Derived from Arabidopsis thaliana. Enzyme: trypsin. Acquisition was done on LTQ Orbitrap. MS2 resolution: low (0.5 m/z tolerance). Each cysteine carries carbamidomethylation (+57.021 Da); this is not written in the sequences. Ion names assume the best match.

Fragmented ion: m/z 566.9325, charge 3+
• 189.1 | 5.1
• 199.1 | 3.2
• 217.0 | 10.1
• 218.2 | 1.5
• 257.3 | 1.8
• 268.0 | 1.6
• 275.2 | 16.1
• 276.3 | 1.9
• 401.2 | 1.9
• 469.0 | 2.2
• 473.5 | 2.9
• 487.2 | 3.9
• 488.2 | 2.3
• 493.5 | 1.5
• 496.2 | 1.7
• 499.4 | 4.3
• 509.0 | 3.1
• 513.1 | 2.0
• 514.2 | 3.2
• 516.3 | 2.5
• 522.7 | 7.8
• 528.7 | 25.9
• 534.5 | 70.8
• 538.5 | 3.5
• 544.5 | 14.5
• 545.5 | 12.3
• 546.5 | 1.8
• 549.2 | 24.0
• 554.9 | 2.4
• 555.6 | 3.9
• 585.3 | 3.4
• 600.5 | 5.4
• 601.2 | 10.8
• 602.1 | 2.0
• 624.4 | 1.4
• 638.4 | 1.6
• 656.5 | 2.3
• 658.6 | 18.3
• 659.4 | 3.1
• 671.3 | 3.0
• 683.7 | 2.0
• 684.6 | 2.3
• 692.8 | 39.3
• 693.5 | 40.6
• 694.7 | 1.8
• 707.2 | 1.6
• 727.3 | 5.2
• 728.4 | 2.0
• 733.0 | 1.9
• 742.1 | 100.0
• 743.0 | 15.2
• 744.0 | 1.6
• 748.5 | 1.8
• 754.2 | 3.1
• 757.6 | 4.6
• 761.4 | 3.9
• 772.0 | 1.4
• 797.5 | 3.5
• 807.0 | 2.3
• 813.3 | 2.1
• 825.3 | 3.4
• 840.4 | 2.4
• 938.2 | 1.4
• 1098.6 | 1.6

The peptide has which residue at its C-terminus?
That is lysine (K).

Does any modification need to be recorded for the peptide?
Yes, it carries phosphorylation on S3.

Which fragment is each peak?
y2: 275.2
y6: 761.4
y8 2+: 473.5
y9 2+: 509.0
y10 2+: 544.5
y11 2+: 601.2
y12 2+: 658.6
y13 2+: 742.1
b2: 217.0
b7: 754.2
b8: 825.3
y13-H3PO4 2+: 692.8
y14-H3PO4 2+: 757.6
b2-H2O: 199.1
b5-H3PO4: 514.2
b6-H3PO4: 585.3
b8-H3PO4: 727.3
b9-H3PO4: 840.4
a2: 189.1
precursor-H3PO4 3+: 534.5

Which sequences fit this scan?
SES(+79.97)DLAAAIEELDKK
Est. probability: 0.99

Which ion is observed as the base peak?
Identity of m/z 742.1: y13 2+ - the last 13 residues (SDLAAAIEELDKK), charge 2+.

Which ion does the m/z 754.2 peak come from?
m/z 754.2 = b7; the first 7 residues (SESDLAA), charge 1+.